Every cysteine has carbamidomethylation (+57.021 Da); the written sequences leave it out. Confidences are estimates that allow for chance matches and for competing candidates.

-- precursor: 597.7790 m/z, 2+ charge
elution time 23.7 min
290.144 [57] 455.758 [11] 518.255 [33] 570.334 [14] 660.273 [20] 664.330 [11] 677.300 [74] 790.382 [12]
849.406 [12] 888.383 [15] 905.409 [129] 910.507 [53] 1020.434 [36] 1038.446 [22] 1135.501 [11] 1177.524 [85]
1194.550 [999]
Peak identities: y2 +DR (290.144) | y4 +ID (518.255) | y9 (1038.446) | b6 (677.300) | b7 +I (790.382) | b8 +D (905.409) | b9 +D (1020.434) | b6-NH3 (660.273) | b8-NH3 (888.383) | prec (1194.550)
Putative peptide: RNGSFDIDDR
Est. probability: 99%
Formula: C48H75N17O19; Precursor error: +0.8 ppm; Bonds covered: 5 of 9; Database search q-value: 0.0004; Termini: one end was not made by the enzyme; Stretches of unproven order: N2-D6

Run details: The sample is from Chryseobacterium nematophagum. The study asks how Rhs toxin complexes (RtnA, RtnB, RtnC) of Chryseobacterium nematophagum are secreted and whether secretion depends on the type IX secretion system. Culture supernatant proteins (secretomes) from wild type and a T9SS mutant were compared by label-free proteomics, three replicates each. Sample details: material: culture supernatant (secreted proteins); genotype: wild type; time: overnight culture; extract: TCA precipitation. Digestion was done with trypsin. The mass spectrometer used for acquisition was timsTOF HT.